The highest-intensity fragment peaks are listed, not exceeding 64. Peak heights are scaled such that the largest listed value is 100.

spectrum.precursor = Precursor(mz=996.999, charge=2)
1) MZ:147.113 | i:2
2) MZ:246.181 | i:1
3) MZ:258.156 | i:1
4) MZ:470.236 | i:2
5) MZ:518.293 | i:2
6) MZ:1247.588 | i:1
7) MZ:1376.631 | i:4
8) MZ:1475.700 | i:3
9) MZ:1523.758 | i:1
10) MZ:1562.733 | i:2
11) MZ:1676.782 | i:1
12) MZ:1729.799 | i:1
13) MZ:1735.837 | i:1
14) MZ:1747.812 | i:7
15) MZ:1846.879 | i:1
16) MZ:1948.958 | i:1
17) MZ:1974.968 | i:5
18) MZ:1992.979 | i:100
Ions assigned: y1+ (147.113), y2+ (246.181), y5+ (518.293), y14+ (1523.758), y16+ (1735.837), b2+ (258.156), b4+ (470.236), b11+ (1247.588), b12+ (1376.631), b13+ (1475.700), b14+ (1562.733), b15+ (1676.782), b16+ (1747.812), b17+ (1846.879), b16-H2O+ (1729.799), p+ (1992.979)
First choice: TRPDIFGTTEEEVSNAVK
Posterior probability: 99%
Other contenders: none
Formula: C85H137N23O32; Calculated monoisotopic mass: 1991.9800 Da; Matched intensity: 95%; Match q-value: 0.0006

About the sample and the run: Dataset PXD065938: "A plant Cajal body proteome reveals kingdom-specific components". The sample was sourced from Nicotiana benthamiana. The sample: material: leaf nuclear fractions and isolated Cajal bodies; extract: fluorescence-activated sorted nuclei and particles, crosslink reversed; method: label-free, Orbitrap Exploris 480, top20 HCD; pooled peak list. Digest: trypsin. Charge deconvolution was applied to those fragments whose charge was readable.